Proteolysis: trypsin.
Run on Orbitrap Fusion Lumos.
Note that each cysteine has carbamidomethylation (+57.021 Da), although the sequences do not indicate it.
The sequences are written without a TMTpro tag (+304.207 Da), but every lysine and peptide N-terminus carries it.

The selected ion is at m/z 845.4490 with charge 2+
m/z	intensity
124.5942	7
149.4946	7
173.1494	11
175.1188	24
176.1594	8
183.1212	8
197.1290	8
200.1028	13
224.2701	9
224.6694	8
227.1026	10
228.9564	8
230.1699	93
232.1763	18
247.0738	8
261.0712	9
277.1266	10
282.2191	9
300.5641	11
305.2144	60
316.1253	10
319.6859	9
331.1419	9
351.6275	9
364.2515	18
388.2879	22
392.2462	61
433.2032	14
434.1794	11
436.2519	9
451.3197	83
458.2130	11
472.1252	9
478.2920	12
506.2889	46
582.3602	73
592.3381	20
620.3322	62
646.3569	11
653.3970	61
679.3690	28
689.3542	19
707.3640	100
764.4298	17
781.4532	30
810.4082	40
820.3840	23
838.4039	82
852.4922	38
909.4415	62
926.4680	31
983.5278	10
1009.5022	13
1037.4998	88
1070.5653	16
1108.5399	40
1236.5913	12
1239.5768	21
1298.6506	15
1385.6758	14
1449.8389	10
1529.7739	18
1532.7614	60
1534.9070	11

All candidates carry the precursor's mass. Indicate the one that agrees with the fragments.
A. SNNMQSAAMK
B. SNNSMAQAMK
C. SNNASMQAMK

Candidate B: SNNSMAQAMK.

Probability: 99%
Fragment assignments: 200.1028: internal AQ | 305.2144: tag ion | 316.1253: internal NNS | 331.1419: internal MAQ | 364.2515: a1 | 392.2462: b1 | 451.3197: y1 | 478.2920: a2 | 506.2889: b2 | 582.3602: y2 | 592.3381: a3 | 620.3322: b3 | 653.3970: y3 | 679.3690: a4 | 689.3542: b4-H2O | 707.3640: b4 | 764.4298: y4-NH3 | 781.4532: y4 | 810.4082: a5 | 838.4039: b5 | 852.4922: y5 | 909.4415: b6 | 983.5278: y6 | 1009.5022: a7 | 1037.4998: b7 | 1070.5653: y7 | 1108.5399: b8 | 1239.5768: b9 | 1298.6506: y9